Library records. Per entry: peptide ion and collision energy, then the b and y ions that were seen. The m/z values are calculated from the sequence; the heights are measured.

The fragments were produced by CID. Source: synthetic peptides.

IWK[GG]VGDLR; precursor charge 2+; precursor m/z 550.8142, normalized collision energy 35
542.309 100 "b3"
288.203 88 "y2"
801.458 64 "y6"
494.272 58 "y7^2"
559.320 52 "y5"
460.251 36 "y4"
813.425 36 "b6"
300.171 20 "b2"
641.377 20 "b4"
401.233 13 "y6^2"
175.119 7 "y1"
403.230 5 "y3"
698.398 3 "b5"
926.509 3 "b7"
987.537 2 "y7"

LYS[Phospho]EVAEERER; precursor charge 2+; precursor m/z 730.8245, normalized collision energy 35
509.252 100 "y8^2"
592.751 47 "y9^2"
589.305 37 "y4"
444.730 33 "y7^2"
460.263 30 "y3"
789.385 30 "y6"
674.282 13 "y10^2"
718.348 12 "y5"
888.453 12 "y7"
1286.530 10 "b10"
643.769 7 "b10^2"
1017.496 7 "y8"
304.162 6 "y2"
573.196 5 "b4"
277.155 4 "b2"
395.196 4 "y6^2"
1184.494 3 "y9"
672.264 2 "b5"
872.344 2 "b7"
1157.487 2 "b9"
444.153 1 "b3"
1001.386 1 "b8"

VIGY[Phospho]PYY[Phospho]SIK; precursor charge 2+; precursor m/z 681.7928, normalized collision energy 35
850.375 100 "y6"
1150.426 90 "y8"
575.717 49 "y8^2"
513.211 47 "b4"
632.259 39 "y9^2"
1093.404 8 "y7"
590.259 7 "y4"
1103.389 6 "b8"
1216.473 6 "b9"
213.160 5 "b2"
260.197 5 "y2"
1016.357 4 "b7"
270.181 3 "b3"
347.229 3 "y3"
547.206 3 "y7^2"
610.264 3 "b5"
753.322 3 "y5"
377.165 2 "y5^2"
425.691 2 "y6^2"
773.327 2 "b6"

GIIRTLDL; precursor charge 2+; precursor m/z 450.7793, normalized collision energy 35
654.430 100 "b6"
247.129 69 "y2"
769.457 64 "b7"
730.446 50 "y6"
385.232 48 "b7^2"
617.362 19 "y5"
440.298 16 "b4"
365.727 12 "y6^2"
171.113 11 "b2"
422.269 9 "y7^2"
132.102 8 "y1"
461.261 6 "y4"
541.346 6 "b5"
284.197 5 "b3"
360.213 5 "y3"
327.719 4 "b6^2"

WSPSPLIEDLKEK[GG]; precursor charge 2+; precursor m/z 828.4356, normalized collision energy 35
691.880 100 "y11^2"
1198.668 26 "y9"
599.838 20 "y9^2"
875.447 19 "y6"
631.377 16 "y4"
735.396 14 "y12^2"
746.404 10 "y5"
988.531 9 "y7"
518.293 8 "y3"
1382.753 8 "y11"
781.424 7 "b7"
1025.494 6 "b9"
390.198 4 "y2"
458.203 4 "b4"
261.156 3 "y1"
274.119 3 "b2"
698.361 3 "b12^2"
1266.673 3 "b11"
1285.700 3 "y10"
1395.715 3 "b12"
643.354 2 "y10^2"
668.340 2 "b6"
910.467 2 "b8"
1101.615 2 "y8"
1138.578 2 "b10"
633.840 1 "b11^2"

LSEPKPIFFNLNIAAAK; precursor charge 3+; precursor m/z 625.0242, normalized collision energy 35
587.351 100 "y6"
814.478 37 "y8"
700.435 33 "y7"
772.453 30 "y14^2"
481.277 28 "y9^2"
828.461 28 "b15^2"
912.519 27 "b8"
473.308 25 "y5"
530.297 19 "b9^2"
643.861 18 "b11^2"
836.975 18 "y15^2"
765.451 15 "b7"
792.943 14 "b14^2"
360.224 13 "y4"
880.491 13 "y16^2"
757.424 12 "b13^2"
555.314 11 "b5"
863.980 11 "b16^2"
289.187 10 "y3"
961.547 9 "y9"
456.763 7 "b8^2"
611.353 7 "y11^2"
201.123 6 "b2"
330.166 6 "b3"
554.811 6 "y10^2"
652.366 6 "b6"
1059.587 6 "b9"
350.721 5 "y7^2"
407.743 5 "y8^2"
218.150 4 "y2"
723.927 4 "y13^2"
427.219 3 "b4"
659.880 3 "y12^2"
1173.630 3 "b10"
326.687 2 "b6^2"
383.229 2 "b7^2"
294.179 1 "y6^2"

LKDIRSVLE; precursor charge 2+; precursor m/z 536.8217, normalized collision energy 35
463.295 100 "b8^2"
831.457 84 "y7"
480.280 30 "y8^2"
812.499 27 "b7"
925.583 27 "b8"
716.430 19 "y6"
261.145 16 "y2"
242.186 14 "b2"
357.213 14 "b3"
406.753 13 "b7^2"
603.346 9 "y5"
626.398 5 "b5"
470.297 3 "b4"
713.430 2 "b6"
959.552 2 "y8"
447.245 1 "y4"

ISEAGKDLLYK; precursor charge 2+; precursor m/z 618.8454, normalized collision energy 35
562.303 100 "y10^2"
836.488 36 "y7"
518.787 33 "y9^2"
907.525 33 "y8"
536.344 23 "y4"
927.515 23 "b9"
1090.578 21 "b10"
1036.567 16 "y9"
701.346 15 "b7"
310.176 14 "y2"
586.320 14 "b6"
454.266 13 "y8^2"
651.371 10 "y5"
779.466 8 "y6"
814.430 8 "b8"
423.260 6 "y3"
1123.599 6 "y10"
201.123 4 "b2"
401.203 4 "b4"
330.166 2 "b3"
390.237 2 "y6^2"
458.225 2 "b5"
545.793 2 "b10^2"

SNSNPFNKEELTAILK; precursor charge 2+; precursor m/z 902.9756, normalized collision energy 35
701.901 100 "y12^2"
716.839 98 "b13^2"
658.450 94 "y6"
1402.794 85 "y12"
681.320 69 "b12^2"
802.438 62 "y14^2"
773.381 58 "b14^2"
829.923 44 "b15^2"
787.492 42 "y7"
859.460 42 "y15^2"
1545.754 42 "b14"
916.535 38 "y8"
1432.670 35 "b13"
1158.673 33 "y10"
1044.630 31 "y9"
1147.501 31 "b10"
444.318 25 "y4"
758.922 25 "y13^2"
373.281 21 "y3"
545.366 19 "y5"
574.254 19 "b10^2"
761.321 19 "b7"
1260.585 19 "b11"
1658.838 19 "b15"
1305.741 17 "y11"
647.278 15 "b6"
1018.459 15 "b9"
653.374 12 "y11^2"
403.157 10 "b4"
579.840 10 "y10^2"
630.796 10 "b11^2"
889.416 10 "b8"
1361.633 10 "b12"
260.197 8 "y2"
445.212 8 "b8^2"
522.819 8 "y9^2"
458.771 6 "y8^2"
500.210 6 "b5"
289.114 4 "b3"
509.733 4 "b9^2"
1516.837 4 "y13"
1603.869 4 "y14"

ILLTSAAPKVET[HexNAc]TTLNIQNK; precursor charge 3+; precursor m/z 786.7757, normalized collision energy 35
1010.034 100 "y17^2"
959.510 85 "y16^2"
1066.576 85 "y18^2"
844.957 78 "y13^2"
880.475 78 "y14^2"
616.341 56 "y5"
599.376 45 "b6"
915.994 41 "y15^2"
670.413 38 "b7"
729.425 38 "y6"
985.556 36 "b17^2"
764.927 31 "b13^2"
830.473 31 "y7"
767.466 29 "b8"
714.403 28 "b12^2"
502.298 22 "y4"
871.993 21 "b15^2"
389.214 19 "y3"
261.156 16 "y2"
340.259 16 "b3"
815.451 16 "b14^2"
1049.586 15 "b18^2"
441.307 13 "b4"
732.383 13 "y11^2"
1123.672 13 "b11"
931.521 12 "y8"
1106.607 12 "b19^2"
528.339 11 "b5"
618.328 9 "y9^2"
929.014 9 "b16^2"
994.630 7 "b10"
466.264 6 "y8^2"
562.340 6 "b11^2"
227.175 4 "b2"
1427.799 4 "b12"
365.216 3 "y6^2"
682.849 3 "y10^2"
308.674 2 "y5^2"
448.284 2 "b9^2"
1235.648 2 "y9"
497.818 1 "b10^2"